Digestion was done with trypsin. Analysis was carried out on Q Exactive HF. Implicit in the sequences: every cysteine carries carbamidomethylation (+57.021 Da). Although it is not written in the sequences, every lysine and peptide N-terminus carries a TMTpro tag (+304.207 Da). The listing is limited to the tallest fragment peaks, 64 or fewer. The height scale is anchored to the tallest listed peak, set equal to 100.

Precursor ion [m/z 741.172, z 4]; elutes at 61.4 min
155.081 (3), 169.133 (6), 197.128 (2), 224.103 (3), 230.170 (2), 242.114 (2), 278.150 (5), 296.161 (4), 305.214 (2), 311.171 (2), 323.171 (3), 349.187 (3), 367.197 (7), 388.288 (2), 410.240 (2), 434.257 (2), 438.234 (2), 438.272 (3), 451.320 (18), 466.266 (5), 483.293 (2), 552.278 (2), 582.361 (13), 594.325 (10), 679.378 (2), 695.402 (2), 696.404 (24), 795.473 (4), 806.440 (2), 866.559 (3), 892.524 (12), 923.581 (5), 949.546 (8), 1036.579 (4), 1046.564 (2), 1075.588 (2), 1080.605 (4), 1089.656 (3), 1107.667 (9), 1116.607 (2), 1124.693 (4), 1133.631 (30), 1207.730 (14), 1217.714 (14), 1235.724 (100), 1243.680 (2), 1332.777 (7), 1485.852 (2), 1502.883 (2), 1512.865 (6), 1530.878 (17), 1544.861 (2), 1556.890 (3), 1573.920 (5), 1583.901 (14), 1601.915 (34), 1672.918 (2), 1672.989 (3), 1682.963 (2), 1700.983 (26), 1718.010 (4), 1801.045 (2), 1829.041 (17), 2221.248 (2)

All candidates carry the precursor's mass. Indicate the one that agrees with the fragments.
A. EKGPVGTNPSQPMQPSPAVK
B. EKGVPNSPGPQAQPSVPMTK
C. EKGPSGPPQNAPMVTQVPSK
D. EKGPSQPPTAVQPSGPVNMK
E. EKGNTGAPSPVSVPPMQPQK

The answer is D. Totals of matched b and y ions: 6 for A, 5 for B, 5 for C, 18 for D and 4 for E.

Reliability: 99%
Peaks accounted for: int(GP) = 155.081, int(PV-CO) = 169.133, int(PV) = 197.128, int(GPS-H2O) = 224.103, int(GPS) = 242.114, int(PPT-H2O) = 278.150, int(PPT) = 296.161, cleaved tag = 305.214, int(PVN) = 311.171, int(QPP) = 323.171, int(PPTA) = 367.197, b1 = 434.257, int(PSGPV) = 438.234, y1 = 451.320, int(PPTAV) = 466.266, int(PSGPVN) = 552.278, y2 = 582.361, int(PPTAVQ) = 594.325, y3-NH3 = 679.378, y3 = 696.404, y4 = 795.473, y13-H2O++ = 806.440, b2 = 866.559, y5 = 892.524, b3 = 923.581, y6 = 949.546, y7 = 1036.579, b16-NH3++ = 1075.588, b5-H2O = 1089.656, b5 = 1107.667, y8-NH3 = 1116.607, y8 = 1133.631, a6 = 1207.730, b6-H2O = 1217.714, b6 = 1235.724, y9-H2O = 1243.680, b7 = 1332.777, a9 = 1502.883, b9-H2O = 1512.865, b9 = 1530.878, a10 = 1573.920, b10-H2O = 1583.901, b10 = 1601.915, a11 = 1672.989, b11-H2O = 1682.963, b11 = 1700.983, a12 = 1801.045, b12 = 1829.041